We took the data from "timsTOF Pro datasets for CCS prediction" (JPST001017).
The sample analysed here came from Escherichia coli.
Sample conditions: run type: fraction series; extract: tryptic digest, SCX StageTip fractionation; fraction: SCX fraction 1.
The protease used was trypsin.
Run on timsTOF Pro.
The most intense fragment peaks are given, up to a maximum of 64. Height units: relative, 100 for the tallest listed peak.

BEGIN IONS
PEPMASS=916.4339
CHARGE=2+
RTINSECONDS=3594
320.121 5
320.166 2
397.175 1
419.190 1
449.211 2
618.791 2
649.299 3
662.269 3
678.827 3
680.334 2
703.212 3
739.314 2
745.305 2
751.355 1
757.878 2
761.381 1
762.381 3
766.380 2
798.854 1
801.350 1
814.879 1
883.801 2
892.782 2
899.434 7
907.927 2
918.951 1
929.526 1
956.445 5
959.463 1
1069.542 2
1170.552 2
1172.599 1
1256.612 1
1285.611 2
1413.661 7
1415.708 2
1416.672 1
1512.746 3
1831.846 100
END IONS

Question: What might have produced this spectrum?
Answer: FGDVGADTLGHIAEAC[Carbamidomethyl]AK
Est. probability: 99%

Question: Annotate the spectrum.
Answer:
y_4 449.211
y_6 649.299
y_7 762.381
y_8 899.434
y_9 956.445
y_10 1069.542
y_12 1285.611
y_13^2 678.827
y_14 1413.661
y_15 1512.746
b_3 320.121
b_4 419.190
b_7 662.269
b_8-H2O 745.305
b_13-H2O^2 618.791
b_16-H2O^2 798.854
parent-NH3^2 907.927
parent 1831.846

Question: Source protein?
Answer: Phosphopentomutase (deoB, P0A6K8), residues 23 to 40.

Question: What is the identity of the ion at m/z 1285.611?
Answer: m/z 1285.611 is due to y_12, that is, the last 12 residues (DTLGHIAEACAK), charge 1+.

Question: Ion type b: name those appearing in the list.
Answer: b3, b4 and b7.

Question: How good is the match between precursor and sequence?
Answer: The error is -2.1 ppm relative to the theoretical m/z of 916.4358.